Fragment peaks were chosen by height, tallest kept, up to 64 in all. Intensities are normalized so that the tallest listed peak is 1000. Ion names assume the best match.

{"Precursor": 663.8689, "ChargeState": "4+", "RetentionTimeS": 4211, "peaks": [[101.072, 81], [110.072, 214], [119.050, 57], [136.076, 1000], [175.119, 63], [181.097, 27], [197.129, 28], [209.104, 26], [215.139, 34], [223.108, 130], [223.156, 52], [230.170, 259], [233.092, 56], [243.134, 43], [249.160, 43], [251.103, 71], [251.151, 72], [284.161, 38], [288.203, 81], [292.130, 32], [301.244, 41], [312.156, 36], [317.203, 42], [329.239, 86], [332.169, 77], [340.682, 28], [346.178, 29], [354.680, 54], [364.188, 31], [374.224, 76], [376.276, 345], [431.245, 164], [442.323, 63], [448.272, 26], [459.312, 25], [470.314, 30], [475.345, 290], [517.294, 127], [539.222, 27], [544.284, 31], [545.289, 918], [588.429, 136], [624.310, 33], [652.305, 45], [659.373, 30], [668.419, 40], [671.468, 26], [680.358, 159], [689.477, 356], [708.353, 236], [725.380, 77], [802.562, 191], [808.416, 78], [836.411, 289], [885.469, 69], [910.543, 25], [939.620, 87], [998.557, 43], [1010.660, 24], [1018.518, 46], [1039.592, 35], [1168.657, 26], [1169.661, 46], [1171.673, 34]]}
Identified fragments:
m/z 101.07: imm Q
m/z 110.07: imm H
m/z 136.08: imm Y
m/z 197.13: int LT-H2O
m/z 209.10: int AH
m/z 215.14: int LT
m/z 223.11: int SY-CO
m/z 223.16: int HL-CO
m/z 230.17: whole tag
m/z 233.09: int SY-H2O
m/z 243.13: int LE
m/z 251.10: int SY
m/z 251.15: int HL
m/z 292.13: int YQ
m/z 317.20: b1
m/z 346.18: int ISY-H2O
m/z 364.19: int ISY
m/z 374.22: b2
m/z 376.28: y1
m/z 431.25: b3
m/z 470.31: y6(2+)
m/z 475.35: y2
m/z 517.29: a4
m/z 545.29: b4
m/z 588.43: y3
m/z 671.47: y4-H2O
m/z 680.36: a5
m/z 689.48: y4
m/z 708.35: b5
m/z 802.56: y5
m/z 808.42: a6
m/z 836.41: b6
m/z 939.62: y6
m/z 1010.66: y7
m/z 1018.52: b8-H2O
Candidate sequences:
* (+229.16)-SGGNYQISYLENSAHLTIVK(+229.16) (99%)
Modifications: a TMT 6/10/11-plex tag on the N-terminus and a TMT 6/10/11-plex tag on K20 | Chemical formula: C113[13C]8H192N28[15N]2O36 | Error: +5.3 ppm | Bond coverage: 13 of 19 | Protein: Titin (Ttn, A2ASS6) | Organism: Mus musculus | Neutral mass: 2651.446 Da
Probable second peptide in the scan: (+229.16)-VLPELEEIR/2 at m/z 663.90, with y1 175.12, y2 288.20, b2 442.32, y5 659.37, b4 668.42, y7 885.47, b6 910.54, y8 998.56, b7 1039.59

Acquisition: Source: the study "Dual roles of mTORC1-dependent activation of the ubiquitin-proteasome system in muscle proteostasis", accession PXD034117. The sample material stems from Mus musculus. The sample: material: skeletal muscle. Proteolytic enzyme: trypsin. Measured on Q Exactive HF.